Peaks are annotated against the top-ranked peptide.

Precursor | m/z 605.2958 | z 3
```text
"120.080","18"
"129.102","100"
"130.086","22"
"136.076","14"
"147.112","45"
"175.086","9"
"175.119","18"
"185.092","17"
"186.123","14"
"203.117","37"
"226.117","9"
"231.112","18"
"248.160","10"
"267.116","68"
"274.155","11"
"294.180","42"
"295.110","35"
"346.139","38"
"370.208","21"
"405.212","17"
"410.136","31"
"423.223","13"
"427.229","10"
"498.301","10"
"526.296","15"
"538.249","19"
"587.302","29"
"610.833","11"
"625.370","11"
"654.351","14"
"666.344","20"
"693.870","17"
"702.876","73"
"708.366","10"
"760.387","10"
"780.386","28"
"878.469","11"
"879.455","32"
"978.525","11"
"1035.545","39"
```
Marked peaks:
immonium F 120.080
y1-H2O 129.102
y1-NH3 130.086
y1 147.112
PS internal 185.092
GK internal 186.123
b2-CH4SO 231.112
a2 267.116
y2 294.180
b2 295.110
b3-CH4SO 346.139
PSGK internal 370.208
y3-H2O 405.212
b3 410.136
y3 423.223
PSGKG internal 427.229
PSGKGV internal 526.296
y4 538.249
y11²⁺ 610.833
y12²⁺ 654.351
y5 666.344
y13-H2O²⁺ 693.870
y13²⁺ 702.876
y14²⁺ 760.387
y6 780.386
y7 879.455
y8 978.525
y9 1035.545
Best hit: M[Oxidation]FDPSGKGVVNKDEFK
ID confidence: near certain, 99%
Could also be: none found
Calculated mass: 1812.8716 Da | Mass error: -3.3 ppm | Cleavages seen: 13 of 15 | Taxon: Homo sapiens

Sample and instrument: In terms of species, the sample is from Homo sapiens. Recorded for this sample: clinical group: histologically normal; time: fetal; material: heart; extract: basic reversed-phase peptide fractionation; method: basic reversed-phase fractionation, LTQ Orbitrap Elite; fraction: 03. Cleavage enzyme: trypsin. Fragmentation technique: HCD.